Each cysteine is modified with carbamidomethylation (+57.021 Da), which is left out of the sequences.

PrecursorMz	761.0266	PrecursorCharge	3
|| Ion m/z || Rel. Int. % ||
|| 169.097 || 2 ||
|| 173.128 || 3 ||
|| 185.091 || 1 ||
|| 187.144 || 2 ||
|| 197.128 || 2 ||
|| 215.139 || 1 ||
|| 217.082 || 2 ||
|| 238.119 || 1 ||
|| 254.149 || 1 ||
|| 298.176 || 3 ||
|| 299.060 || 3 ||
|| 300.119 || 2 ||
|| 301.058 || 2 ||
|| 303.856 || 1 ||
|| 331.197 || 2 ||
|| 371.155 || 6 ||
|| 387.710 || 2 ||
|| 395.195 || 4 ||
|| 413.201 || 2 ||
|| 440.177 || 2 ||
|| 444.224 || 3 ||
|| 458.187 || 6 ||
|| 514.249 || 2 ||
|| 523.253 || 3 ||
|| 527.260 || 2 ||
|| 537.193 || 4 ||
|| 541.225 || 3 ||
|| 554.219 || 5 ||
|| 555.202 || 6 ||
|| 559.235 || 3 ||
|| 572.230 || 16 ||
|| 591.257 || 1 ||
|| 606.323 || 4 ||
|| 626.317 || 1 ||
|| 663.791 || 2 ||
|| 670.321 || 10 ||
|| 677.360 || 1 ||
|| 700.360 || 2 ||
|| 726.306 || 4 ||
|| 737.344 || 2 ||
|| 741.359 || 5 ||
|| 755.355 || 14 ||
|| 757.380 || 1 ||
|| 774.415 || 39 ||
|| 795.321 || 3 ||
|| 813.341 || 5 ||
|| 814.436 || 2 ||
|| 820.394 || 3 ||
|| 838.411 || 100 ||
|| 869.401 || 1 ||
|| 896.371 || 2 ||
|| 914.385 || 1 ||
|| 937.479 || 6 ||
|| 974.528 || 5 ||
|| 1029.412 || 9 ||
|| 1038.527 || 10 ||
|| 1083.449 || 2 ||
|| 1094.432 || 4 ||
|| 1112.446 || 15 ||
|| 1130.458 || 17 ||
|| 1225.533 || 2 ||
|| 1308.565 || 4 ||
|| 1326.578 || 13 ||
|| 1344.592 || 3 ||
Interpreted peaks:
395.195	y3
523.253	y4
670.321	y5
741.359	y6
838.411	y7
937.479	y8
1038.527	y9
185.091	b2
371.155	b4
458.187	b5
572.230	b6
726.306	b8
813.341	b9
914.385	b10
1029.412	b11
1130.458	b12
1344.592	b14
331.197	y3-CH4SO
606.323	y5-CH4SO
677.360	y6-CH4SO
774.415	y7-CH4SO
820.394	y7-H2O
974.528	y9-CH4SO
238.119	b3-H2O
440.177	b5-H2O
554.219	b6-H2O
555.202	b6-NH3
795.321	b9-H2O
896.371	b10-H2O
1112.446	b12-H2O
1225.533	b13-H2O
1326.578	b14-H2O
755.355	p-NH3^3
169.097	int(PA)
187.144	int(TI-CO)
197.128	int(VP)
215.139	int(TI)
217.082	int(TD)
298.176	int(TVP)
444.224	int(PAFQ)
559.235	int(PGSTDT)
591.257	int(PAFQM[Oxidation])
Best candidate: PSADSNPGSTDTITVPAFQM[Oxidation]TK
Probability: 99%
Alternatives: none
Modifications: oxidation on M20
Chemical formula: C96H153N25O37S
Intensity explained: 88%
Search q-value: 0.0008
Protein match: Uncharacterized protein (NVIE_016740, A0A060HS03)
Specificity: one end was not made by the enzyme

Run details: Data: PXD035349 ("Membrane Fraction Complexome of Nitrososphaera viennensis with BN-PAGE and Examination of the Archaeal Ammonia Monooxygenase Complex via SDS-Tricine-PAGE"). Sample: Nitrososphaera viennensis EN76. Recorded for this sample: strain: EN76; material: membrane fraction; medium: freshwater medium with ammonium chloride and pyruvate; setting: continuous bioreactor culture; extract: n-dodecyl-beta-D-maltoside solubilised membrane proteins, gel bands. Proteolysis was carried out with trypsin. Data acquired on Q Exactive HF. Processing: isotope clusters collapsed and converted to charge 1; other peaks left as measured.